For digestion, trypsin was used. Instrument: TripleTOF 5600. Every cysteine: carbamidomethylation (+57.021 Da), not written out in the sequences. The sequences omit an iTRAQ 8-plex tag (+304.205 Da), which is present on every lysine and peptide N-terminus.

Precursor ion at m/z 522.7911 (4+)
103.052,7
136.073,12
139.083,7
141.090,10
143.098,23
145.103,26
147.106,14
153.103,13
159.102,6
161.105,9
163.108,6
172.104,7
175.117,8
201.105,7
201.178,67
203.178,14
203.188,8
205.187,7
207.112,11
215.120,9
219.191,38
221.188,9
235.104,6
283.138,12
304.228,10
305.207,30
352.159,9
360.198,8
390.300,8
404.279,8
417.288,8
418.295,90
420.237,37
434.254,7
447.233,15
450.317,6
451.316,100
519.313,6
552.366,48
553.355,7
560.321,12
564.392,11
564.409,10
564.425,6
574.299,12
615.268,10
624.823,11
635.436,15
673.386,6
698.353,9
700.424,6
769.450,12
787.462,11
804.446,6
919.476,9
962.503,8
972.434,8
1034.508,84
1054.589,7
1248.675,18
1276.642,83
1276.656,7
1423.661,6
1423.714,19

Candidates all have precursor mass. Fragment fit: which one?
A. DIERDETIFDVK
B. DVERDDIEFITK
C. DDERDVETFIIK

Candidate B.

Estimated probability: 99%
Ions assigned:
420.237: b1
451.316: y1
519.313: b2
552.366: y2
574.299: b7++
804.446: b4
919.476: b5
1034.508: b6
1276.642: b8
1423.714: b9